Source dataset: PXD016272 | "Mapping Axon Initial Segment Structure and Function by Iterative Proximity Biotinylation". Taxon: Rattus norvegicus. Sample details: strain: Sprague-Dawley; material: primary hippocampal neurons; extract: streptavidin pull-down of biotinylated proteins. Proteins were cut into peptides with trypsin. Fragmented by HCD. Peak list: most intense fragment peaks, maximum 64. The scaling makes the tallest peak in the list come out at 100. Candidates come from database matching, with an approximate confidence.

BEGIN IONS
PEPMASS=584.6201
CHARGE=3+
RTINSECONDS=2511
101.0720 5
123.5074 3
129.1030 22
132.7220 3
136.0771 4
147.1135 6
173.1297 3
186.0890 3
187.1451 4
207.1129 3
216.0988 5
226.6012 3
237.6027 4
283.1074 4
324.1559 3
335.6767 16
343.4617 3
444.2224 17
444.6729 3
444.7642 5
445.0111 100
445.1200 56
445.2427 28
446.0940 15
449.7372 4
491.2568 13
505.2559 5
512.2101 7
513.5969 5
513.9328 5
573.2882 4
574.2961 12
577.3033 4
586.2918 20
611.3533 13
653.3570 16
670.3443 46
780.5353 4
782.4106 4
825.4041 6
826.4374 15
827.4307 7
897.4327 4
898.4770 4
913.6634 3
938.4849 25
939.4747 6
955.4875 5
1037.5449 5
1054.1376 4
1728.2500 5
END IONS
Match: VPSQQIEDGQPPEEAK
Conf.: 90%
Chemical formula: C74H118N20O29
Monoisotopic mass: 1750.8374 Da
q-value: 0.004
Protein match: Ankyrin 3 (Ank3, A0ABK0M8U1)
Residues: 2631-2646
Measured neutral mass: 1750.838 Da
Order not fixed by the main ion series: V1-I6, G9-Q10, P12-A15
Peaks accounted for:
m/z 670.3443: y6
m/z 129.1030: y1-H2O
m/z 653.3570: b6
m/z 335.6767: y6++
m/z 147.1135: y1
m/z 101.0720: imm(Q)
m/z 782.4106: b7
m/z 573.2882: y5
m/z 897.4327: b8